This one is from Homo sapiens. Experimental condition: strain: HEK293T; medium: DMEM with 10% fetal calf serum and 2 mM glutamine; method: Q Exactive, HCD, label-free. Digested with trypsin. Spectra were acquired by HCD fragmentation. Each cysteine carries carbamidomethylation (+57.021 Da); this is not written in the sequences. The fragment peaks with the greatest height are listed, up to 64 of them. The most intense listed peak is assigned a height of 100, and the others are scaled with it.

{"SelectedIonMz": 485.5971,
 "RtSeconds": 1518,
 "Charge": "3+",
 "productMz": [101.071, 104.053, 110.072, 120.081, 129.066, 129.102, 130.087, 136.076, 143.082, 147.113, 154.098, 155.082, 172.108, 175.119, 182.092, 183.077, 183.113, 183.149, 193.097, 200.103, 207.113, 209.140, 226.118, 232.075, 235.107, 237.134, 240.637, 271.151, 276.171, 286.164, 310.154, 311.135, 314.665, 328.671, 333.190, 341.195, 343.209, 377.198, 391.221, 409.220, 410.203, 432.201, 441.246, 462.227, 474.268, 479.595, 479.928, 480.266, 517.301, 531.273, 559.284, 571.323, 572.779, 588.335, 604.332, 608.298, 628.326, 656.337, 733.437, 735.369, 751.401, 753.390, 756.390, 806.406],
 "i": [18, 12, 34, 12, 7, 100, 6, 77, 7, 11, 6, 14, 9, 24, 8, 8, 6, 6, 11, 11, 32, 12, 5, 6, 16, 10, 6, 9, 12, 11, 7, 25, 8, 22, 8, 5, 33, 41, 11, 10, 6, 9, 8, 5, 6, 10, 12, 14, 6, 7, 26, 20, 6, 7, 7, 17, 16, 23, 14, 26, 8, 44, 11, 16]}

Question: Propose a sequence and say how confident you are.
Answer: QAQVFKPPPEGTR
ID confidence: confident
Lower-ranked matches: n/a

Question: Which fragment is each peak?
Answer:
* 175.119 = y_1
* 333.190 = y_3
* 462.227 = y_4
* 559.284 = y_5
* 656.337 = y_6
* 328.671 = y_6^2
* 753.390 = y_7
* 377.198 = y_7^2
* 441.246 = y_8^2
* 200.103 = b_2
* 182.092 = b_2-H2O
* 183.077 = b_2-NH3
* 310.154 = b_3-H2O
* 311.135 = b_3-NH3
* 409.220 = b_4-H2O
* 410.203 = b_4-NH3
* 391.221 = b_7-H2O^2
* 101.071 = a_1
* 172.108 = a_2
* 479.595 = precursor-H2O^3
* 120.081 = imm(F)
* 479.928 = precursor-H2O^3 iso1
* 480.266 = precursor-H2O^3 iso2